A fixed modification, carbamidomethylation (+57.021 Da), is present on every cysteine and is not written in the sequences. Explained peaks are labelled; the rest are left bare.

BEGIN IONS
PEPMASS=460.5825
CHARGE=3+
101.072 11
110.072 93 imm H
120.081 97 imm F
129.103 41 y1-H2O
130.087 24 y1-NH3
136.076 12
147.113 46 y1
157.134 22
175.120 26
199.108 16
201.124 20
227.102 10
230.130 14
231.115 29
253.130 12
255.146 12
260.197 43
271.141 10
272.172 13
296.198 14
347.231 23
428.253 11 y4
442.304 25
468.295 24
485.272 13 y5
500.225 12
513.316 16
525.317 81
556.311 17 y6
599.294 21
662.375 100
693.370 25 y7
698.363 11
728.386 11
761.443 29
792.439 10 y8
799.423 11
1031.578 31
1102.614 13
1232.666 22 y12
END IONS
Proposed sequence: FPETLVHAGPPSK [99%]
Modifications: none | Chemical formula: C64H98N16O18 | Calculated monoisotopic mass: 1378.7245 Da | Error: +0.8 ppm | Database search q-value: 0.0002 | Protein: Bifunctional NAD(P)H-hydrate repair enzyme (nnr, A0ABY3Z4M9) | Residues whose order the peaks leave open: P2-L5, P10-S12

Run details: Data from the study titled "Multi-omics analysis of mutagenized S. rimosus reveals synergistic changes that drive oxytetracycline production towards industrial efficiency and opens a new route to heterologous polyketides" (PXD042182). This one is from Streptomyces rimosus subsp. rimosus. Experimental condition: material: cells. Digestion of the proteins employed trypsin. Spectra from Q Exactive HF. Processing: isotope clusters collapsed and converted to charge 1; other peaks left as measured.